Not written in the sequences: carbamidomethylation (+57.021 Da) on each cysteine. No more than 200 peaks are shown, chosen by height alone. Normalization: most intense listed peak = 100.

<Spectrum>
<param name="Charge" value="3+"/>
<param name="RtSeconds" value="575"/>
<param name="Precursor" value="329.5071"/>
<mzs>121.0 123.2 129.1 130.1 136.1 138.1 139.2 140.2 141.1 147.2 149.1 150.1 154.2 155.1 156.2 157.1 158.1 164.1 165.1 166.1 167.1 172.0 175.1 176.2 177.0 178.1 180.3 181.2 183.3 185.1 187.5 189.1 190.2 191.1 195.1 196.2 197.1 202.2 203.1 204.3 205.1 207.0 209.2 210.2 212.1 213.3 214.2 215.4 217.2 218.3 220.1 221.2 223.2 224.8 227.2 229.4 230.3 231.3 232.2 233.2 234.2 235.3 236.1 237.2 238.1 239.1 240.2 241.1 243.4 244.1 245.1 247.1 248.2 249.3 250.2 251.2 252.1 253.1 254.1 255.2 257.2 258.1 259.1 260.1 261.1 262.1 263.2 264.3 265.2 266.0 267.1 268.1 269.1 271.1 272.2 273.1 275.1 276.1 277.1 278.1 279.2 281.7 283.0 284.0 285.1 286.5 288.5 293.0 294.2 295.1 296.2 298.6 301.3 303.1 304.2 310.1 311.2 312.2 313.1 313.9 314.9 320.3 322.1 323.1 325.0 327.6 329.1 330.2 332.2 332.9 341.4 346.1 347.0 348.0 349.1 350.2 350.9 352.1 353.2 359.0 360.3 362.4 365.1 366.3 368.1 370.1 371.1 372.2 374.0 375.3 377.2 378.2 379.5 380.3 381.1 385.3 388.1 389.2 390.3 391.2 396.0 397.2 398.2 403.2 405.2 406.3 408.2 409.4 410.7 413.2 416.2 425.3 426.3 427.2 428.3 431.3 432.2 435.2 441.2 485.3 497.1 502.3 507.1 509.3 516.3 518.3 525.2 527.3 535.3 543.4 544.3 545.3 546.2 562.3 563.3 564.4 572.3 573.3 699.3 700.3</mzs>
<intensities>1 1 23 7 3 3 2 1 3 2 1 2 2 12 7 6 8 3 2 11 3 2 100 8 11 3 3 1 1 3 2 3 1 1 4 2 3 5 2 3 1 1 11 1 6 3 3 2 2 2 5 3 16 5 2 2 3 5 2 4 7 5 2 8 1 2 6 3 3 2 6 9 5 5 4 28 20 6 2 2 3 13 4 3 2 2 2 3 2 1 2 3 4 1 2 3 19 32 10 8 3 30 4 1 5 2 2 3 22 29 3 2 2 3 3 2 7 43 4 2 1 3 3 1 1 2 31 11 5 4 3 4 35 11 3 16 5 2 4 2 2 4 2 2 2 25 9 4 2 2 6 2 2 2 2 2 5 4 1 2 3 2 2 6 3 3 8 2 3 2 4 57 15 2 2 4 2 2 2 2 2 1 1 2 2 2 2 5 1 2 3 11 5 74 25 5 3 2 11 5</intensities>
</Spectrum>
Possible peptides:
* MGVHHLHR, probability 0.99
Molecular formula: C42H67N17O9S; Calculated monoisotopic mass: 985.5028 Da; Precursor error: -3.4 ppm; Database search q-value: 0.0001; Source protein: Tight junction-associated protein 1 (TJAP1, Q5JTD0); Position in protein: 535-542; Measured neutral mass: 985.499 Da; Order not shown by the fragments: M1-V3
Marked peaks: 158.1 y1-NH3 | 175.1 y1 | 281.7 b5^2 or y4^2 | 294.2 y2-H2O | 295.1 y2-NH3 | 312.2 y2 | 350.2 y5^2 | 425.3 y3 | 426.3 y3 isotope | 545.3 y4-NH3 | 546.2 y4-NH3 isotope | 562.3 b5 or y4 | 699.3 y5 | 700.3 y5 isotope

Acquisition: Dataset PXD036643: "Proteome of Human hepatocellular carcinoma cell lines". Organism: Homo sapiens. Conditions of this sample: run type: fraction series; strain: HCCLM3; material: cultured cells; health: hepatocellular carcinoma; medium: DMEM with 10% fetal bovine serum; extract: whole-cell lysate tryptic peptides, high-pH reversed-phase fractionated; fraction: 4. Enzymatic digestion was performed using trypsin. Precursors were fragmented using HCD; instrument: Q Exactive HF. Fragment masses are of low resolution, good to about 0.5 m/z.